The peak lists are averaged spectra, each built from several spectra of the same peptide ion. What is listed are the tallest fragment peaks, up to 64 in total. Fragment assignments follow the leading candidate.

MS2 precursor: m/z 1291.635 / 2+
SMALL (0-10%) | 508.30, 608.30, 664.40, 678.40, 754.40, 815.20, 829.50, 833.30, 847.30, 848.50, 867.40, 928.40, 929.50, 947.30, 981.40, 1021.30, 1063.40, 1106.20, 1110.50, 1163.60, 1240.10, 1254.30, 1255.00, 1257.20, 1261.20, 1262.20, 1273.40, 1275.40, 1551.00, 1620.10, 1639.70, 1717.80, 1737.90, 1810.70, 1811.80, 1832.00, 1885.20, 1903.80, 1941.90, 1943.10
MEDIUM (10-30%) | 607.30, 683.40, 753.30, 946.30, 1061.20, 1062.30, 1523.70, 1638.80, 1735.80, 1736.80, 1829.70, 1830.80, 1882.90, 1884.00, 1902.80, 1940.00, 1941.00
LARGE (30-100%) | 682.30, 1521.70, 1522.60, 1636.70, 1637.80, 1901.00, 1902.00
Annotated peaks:
682.30 y(7)
753.30 y(8)
981.40 y(10)
1110.50 y(11)
1521.70 y(15)
1636.70 y(16)
1735.80 y(17)
1940.00 y(19)
1021.30 y(20)^2+
847.30 b(8)
946.30 b(9)
1829.70 b(17)
1901.00 b(18)
664.40 y(7)-H2O
1717.80 y(17)-H2O
829.50 b(8)-H2O
928.40 b(9)-H2O
1882.90 y(18) or b(18)-H2O
683.40 y(7) isotope
754.40 y(8) isotope
929.50 b(9)-H2O isotope
947.30 b(9) isotope
1522.60 y(15) isotope
1637.80 y(16) isotope
1736.80 y(17) isotope
1830.80 b(17) isotope
1902.00 b(18) isotope
1941.00 y(19) isotope
Ranking: {"LSDLITGFVDPNAEEDLAPTATHVG": "90%"}
Modifications: none; Elemental formula: C113H176N28O41; Intensity explained: 67%; Bond coverage: 9 of 24; Stretches of unproven order: L1-I5, G7-F8, P11-E14, D16-L17, P19-G25

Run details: Sample origin: Escherichia coli. Fragmentation method: CID. Fragment tolerance: 0.5 m/z.